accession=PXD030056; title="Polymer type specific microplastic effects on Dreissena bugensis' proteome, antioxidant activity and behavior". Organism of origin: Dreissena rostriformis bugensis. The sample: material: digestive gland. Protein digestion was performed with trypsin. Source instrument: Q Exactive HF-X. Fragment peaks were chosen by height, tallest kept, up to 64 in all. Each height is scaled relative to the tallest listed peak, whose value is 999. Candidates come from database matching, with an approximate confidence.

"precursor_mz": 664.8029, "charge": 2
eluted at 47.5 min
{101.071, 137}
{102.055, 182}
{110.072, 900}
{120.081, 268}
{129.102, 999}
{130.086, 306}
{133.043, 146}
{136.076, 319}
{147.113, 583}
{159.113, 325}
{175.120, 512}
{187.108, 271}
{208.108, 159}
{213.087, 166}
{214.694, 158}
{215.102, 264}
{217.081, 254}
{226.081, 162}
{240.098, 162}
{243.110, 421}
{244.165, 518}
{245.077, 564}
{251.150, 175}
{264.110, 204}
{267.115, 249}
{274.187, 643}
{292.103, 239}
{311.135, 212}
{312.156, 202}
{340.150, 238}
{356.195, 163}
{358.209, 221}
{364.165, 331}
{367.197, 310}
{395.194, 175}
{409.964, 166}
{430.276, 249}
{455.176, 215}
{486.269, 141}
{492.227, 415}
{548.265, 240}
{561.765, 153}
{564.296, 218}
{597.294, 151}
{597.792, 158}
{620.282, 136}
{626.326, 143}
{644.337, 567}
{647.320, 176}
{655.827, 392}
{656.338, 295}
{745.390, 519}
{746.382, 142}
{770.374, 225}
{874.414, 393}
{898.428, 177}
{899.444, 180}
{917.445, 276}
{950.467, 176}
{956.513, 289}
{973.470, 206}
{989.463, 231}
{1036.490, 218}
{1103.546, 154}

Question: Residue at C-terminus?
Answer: The residue is lysine (K).

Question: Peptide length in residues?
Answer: 12 residues in total.

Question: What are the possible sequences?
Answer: (-17.03)-QEVDETGTQNPK (prob. 99%)

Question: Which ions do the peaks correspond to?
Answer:
101.071,imm Q
102.055,imm E
129.102,y_1-H2O
130.086,y_1-NH3
147.113,y_1
213.087,a_2
244.165,y_2
312.156,a_3
340.150,b_3
358.209,y_3
455.176,b_4
486.269,y_4
626.326,y_6-H2O
644.337,y_6
745.390,y_7
874.414,y_8
989.463,y_9